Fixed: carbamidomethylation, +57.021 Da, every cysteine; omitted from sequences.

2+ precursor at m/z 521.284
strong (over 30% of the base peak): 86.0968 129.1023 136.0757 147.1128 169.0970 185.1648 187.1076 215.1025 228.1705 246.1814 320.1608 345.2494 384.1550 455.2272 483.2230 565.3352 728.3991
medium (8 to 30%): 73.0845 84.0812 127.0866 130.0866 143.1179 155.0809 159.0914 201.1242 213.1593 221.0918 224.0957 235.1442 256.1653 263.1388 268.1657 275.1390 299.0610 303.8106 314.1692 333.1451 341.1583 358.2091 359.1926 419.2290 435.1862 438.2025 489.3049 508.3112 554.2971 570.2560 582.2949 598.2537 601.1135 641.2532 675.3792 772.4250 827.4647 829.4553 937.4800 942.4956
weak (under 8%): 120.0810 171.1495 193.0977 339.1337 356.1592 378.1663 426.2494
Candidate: VDVYGYVVK
Confidence: very high, 99%
Intensity explained: 55%
Observed mass: 1040.553 Da
What each peak is: 84.0812 = Imm-K-17, 129.1023 = y1-18, 130.0866 = y1-17, 136.0757 = Imm-Y, 147.1128 = y1, 187.1076 = a2, 215.1025 = b2, 228.1705 = y2-18, 246.1814 = y2, 314.1692 = b3, 320.1608 = VYG internal, 345.2494 = y3, 378.1663 = DVY internal, 384.1550 = YGY internal, 419.2290 = GYVV internal, 435.1862 = DVYG internal, 483.2230 = VYGY internal, 508.3112 = y4, 565.3352 = y5, 728.3991 = y6, 827.4647 = y7, 942.4956 = y8

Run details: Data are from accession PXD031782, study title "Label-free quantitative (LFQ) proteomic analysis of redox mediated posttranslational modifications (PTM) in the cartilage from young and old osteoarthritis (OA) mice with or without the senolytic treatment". The sample comes from Mus musculus. Conditions of this sample: strain: C57BL/6; material: knee joint cartilage; health: osteoarthritis (anterior cruciate ligament transection). Protease: trypsin. Spectrometer: Q Exactive HF.